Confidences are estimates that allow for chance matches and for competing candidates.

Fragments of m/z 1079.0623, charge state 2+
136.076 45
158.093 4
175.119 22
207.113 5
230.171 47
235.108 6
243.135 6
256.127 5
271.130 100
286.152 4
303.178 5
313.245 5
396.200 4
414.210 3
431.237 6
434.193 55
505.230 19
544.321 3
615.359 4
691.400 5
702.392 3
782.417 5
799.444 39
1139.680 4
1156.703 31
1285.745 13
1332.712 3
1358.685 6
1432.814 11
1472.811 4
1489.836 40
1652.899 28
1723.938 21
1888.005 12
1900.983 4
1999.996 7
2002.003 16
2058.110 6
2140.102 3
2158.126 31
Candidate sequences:
* [TMT6plex]-GIYAYGFEK[Succinyl]PSAIQQR (confidence 0.40)
Peak identities:
* 136.076 = immonium Y
* 158.093 = y1-NH3
* 175.119 = y1
* 230.171 = cleaved tag
* 256.127 = internal PSA
* 286.152 = y2-NH3
* 303.178 = y2
* 414.210 = y3-NH3
* 431.237 = y3
* 505.230 = internal FEK[Succinyl]
* 544.321 = y4
* 615.359 = y5
* 702.392 = y6
* 782.417 = y7-NH3
* 799.444 = y7
* 1358.685 = b9

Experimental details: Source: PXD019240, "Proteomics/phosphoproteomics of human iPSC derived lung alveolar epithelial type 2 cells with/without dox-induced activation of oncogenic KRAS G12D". organism=Homo sapiens. Peptides were produced with trypsin as the protease. The experiment used Q Exactive HF-X as its mass spectrometer. Peaks come from MaxQuant's processed lists, in which most multiply charged fragments are given as 1+.